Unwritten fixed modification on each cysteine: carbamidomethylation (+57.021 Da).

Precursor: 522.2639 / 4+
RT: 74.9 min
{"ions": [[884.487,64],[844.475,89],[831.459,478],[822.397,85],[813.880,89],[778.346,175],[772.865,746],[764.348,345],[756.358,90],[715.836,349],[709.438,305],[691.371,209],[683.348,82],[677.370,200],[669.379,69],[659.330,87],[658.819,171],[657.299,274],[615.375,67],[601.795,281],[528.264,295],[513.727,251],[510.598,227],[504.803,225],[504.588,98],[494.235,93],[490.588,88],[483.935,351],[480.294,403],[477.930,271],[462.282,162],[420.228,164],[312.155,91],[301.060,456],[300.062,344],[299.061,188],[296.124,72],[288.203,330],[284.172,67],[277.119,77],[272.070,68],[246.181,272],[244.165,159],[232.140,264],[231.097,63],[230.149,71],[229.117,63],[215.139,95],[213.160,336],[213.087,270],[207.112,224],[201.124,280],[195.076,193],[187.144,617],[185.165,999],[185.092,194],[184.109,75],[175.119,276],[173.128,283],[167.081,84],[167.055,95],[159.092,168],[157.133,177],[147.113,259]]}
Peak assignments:
- 175.119: y1+
- 288.203: y2+
- 683.348: y5+
- 420.228: y6++
- 528.264: y8++
- 601.795: y9++
- 658.819: y10++
- 715.836: y11++
- 772.865: y12++
- 822.397: y13++
- 213.160: b2+
- 764.348: y12-NH3++
- 813.880: y13-NH3++
- 185.165: a2+
Best hit: LVETVNNNFSERHEEIR [99%]
Theoretical neutral mass: 2085.0239 Da | Error: +1.2 ppm | Explained intensity: 32% | Protein: Large ribosomal subunit protein eL8 (rpl-7A, Q966C6) | Protein's organism: Caenorhabditis elegans | Observed mass: 2085.026 Da | Order not shown by the fragments: L1-V2, E3-T4, S10-E11, H13-E15

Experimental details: Taxon: Caenorhabditis elegans. The study asks how C. elegans encodes a learned salt concentration, and seeks neuronal targets of the kinase PKC-1. Neuron-specific proteins were biotinylated by pan-neuronal TurboID and enriched with streptavidin. Total and phosphopeptide profiles were then compared between pkc-1 loss-of-function mutants and worms expressing gain-of-function pkc-1 pan-neuronally, in triplicate. Sample conditions: material: whole animals, neuronal proteins labelled by TurboID; genotype: pkc-1(nj3) loss of function; pan-neuronal TurboID; time: young adult; extract: streptavidin-enriched proteins, total peptides. Enzyme: trypsin. Fragmentation was carried out by HCD, with Q Exactive HF as the instrument.